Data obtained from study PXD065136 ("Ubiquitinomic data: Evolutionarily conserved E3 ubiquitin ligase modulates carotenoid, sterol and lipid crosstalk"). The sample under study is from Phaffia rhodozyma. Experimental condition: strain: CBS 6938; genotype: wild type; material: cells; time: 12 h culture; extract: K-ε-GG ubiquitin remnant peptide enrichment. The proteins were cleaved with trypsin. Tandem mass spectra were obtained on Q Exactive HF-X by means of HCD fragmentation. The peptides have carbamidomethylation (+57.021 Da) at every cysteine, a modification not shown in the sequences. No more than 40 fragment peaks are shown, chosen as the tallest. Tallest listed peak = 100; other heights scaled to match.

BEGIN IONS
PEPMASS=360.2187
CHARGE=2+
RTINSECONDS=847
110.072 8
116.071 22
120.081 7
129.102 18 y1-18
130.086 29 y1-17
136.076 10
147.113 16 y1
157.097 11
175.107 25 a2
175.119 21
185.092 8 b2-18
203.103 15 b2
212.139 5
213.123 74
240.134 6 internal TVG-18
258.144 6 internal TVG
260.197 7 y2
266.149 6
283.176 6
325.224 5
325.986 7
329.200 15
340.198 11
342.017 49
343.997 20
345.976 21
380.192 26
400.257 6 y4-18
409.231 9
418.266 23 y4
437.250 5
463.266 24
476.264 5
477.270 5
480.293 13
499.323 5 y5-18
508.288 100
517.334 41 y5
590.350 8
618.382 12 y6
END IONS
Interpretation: TTVGTIK (very strong, 99%)
Monoisotopic mass: 718.4225 Da | Intensity explained: 31% | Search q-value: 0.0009 | Source protein: H/ACA ribonucleoprotein complex subunit CBF5 (A0A0F7SG67) | Position in protein: 2-8 | Species: Phaffia rhodozyma | Residues the ladder does not order: G4-T5